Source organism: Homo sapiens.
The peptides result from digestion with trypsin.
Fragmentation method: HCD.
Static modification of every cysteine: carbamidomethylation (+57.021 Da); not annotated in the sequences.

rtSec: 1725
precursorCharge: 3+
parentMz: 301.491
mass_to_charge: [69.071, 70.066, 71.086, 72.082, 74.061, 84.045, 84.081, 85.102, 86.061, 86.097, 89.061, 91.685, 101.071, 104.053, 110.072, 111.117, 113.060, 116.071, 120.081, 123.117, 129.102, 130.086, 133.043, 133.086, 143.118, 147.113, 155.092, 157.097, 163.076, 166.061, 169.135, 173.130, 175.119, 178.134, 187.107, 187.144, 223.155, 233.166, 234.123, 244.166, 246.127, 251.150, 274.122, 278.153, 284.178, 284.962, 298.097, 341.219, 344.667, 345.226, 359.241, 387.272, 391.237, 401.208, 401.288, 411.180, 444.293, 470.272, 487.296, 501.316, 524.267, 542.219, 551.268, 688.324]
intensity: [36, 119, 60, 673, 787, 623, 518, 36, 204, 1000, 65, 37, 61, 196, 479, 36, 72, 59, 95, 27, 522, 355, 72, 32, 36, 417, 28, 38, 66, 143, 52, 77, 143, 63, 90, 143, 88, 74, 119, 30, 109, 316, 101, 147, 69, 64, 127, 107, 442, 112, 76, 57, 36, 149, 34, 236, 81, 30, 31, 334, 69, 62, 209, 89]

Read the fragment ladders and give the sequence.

The precursor is at m/z 301.491, its charge is 3+, and its neutral mass is 901.451 Da.

y ladder (C-terminus first), start = water + proton (19.018):
y1 147.113: +128.095 = K
y2 278.153: +131.040 = M
y3 391.237: +113.084 = L/I
y4 551.268: +160.031 = C(+57.02)
y5 688.324: +137.056 = H
From the final y ion to the whole peptide (MH+): 214.13 = perhaps L/I + T (order unknown)

Reading, N- to C-terminus: [214.13]HCLMK (unresolved stretches are given as masses). Any L could be I.

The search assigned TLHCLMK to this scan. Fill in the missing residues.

TL weighs 214.132, for the gap of 214.13.
Whole peptide: calculated 901.451 Da, measured 901.451.

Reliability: confident, 99%
Fragment ions: y1(2+) 74.061 | immonium K-17 84.081 | immonium L/I 86.097 | immonium M 104.053 | immonium H 110.072 | y1-18 129.102 | y1-17 130.086 | immonium C(cam) 133.043 | y1 147.113 | a2 187.144 | int LH-28 223.155 | int CL-28 246.127 | int LH 251.150 | int CL 274.122 | y2 278.153 | int HC 298.097 | y5(2+) 344.667 | y3 391.237 | y6(2+) 401.208 | int LHC 411.180 | int LHCL 524.267 | int HCLM 542.219 | y4 551.268 | y5 688.324